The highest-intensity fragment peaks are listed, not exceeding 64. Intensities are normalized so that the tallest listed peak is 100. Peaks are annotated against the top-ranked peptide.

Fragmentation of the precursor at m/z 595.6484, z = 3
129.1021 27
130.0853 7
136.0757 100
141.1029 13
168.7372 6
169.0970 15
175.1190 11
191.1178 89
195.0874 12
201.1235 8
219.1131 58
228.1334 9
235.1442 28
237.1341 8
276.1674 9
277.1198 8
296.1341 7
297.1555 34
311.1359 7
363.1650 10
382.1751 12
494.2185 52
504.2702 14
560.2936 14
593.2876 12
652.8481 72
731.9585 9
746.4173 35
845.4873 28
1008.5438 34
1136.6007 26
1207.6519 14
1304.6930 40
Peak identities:
136.0757,immonium Y
191.1178,a2
652.8481,y10(2+)
219.1131,b2
1304.6930,y10
746.4173,y5
297.1555,internal PAQ
1008.5438,y7
845.4873,y6
1136.6007,y8
169.0970,internal PA
504.2702,y4
560.2936,b5-18
1207.6519,y9
141.1029,internal PA-28
382.1751,b3
175.1190,y1
363.1650,internal AQY
276.1674,y2
201.1235,internal VT
311.1359,internal FY
Candidate: AFYVPAQYVK[GG]EVTR
Match confidence: almost certain
Runners-up: none found
Mods: a diglycine remnant of ubiquitin on K10
Formula: C83H125N21O23
Theoretical neutral mass: 1783.9257 Da
Mass error: -1.3 ppm
Bonds covered: 11 of 13
Protein's organism: Mus musculus
Order taken from the database: A1-F2, E11-V12

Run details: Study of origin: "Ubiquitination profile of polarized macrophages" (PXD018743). The sample originates from Mus musculus. The sample: material: macrophages; treatment: vehicle (PBS); extract: K-ε-GG ubiquitin remnant peptide enrichment. The proteins were cleaved with trypsin. MS instrument: Q Exactive | fragmentation: HCD.